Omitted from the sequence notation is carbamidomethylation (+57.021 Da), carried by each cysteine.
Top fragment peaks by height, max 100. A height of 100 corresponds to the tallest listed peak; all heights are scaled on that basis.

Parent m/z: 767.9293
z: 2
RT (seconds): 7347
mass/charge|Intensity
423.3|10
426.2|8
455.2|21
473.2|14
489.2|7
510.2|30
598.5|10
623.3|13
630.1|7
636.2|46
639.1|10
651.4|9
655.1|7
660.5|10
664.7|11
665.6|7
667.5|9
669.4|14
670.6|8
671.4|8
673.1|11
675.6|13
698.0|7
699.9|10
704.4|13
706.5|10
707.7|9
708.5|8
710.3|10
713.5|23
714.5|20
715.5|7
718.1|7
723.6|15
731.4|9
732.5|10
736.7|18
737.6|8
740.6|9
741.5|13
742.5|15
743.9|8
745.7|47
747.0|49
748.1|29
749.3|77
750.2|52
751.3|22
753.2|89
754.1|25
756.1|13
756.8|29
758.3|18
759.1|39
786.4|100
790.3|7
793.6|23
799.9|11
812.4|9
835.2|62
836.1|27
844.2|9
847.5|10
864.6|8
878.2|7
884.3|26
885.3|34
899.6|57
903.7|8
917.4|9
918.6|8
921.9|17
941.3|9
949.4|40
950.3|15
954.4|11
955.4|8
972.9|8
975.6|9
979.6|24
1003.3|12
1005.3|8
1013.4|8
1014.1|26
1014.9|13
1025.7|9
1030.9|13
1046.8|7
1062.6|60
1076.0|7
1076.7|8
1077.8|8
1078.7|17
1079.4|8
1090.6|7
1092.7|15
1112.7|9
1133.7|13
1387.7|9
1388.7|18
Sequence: [Carbamyl]-GITSAYLPLSATAVK
Confidence: moderate
Lower-ranked matches: none
Observed mass: 1533.844 Da
What each peak is: 455.2 = b5-H2O | 473.2 = b5 | 489.2 = y5 | 636.2 = b6 | 718.1 = y14(2+) | 731.4 = b7-H2O | 749.3 = b7 | 759.1 = prec-H2O(2+) | 786.4 = y8 | 899.6 = y9 | 1062.6 = y10 | 1133.7 = y11 | 1388.7 = b14

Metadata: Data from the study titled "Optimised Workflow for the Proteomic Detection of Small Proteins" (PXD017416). Species of origin: Bacillus subtilis subsp. subtilis str. 168. Experimental condition: strain: 168 trp+; material: cells; extract: Lys-C digest; method: LTQ Orbitrap Elite, CID. The data were collected using CID fragmentation. Fragment masses are of low resolution, good to about 0.5 m/z.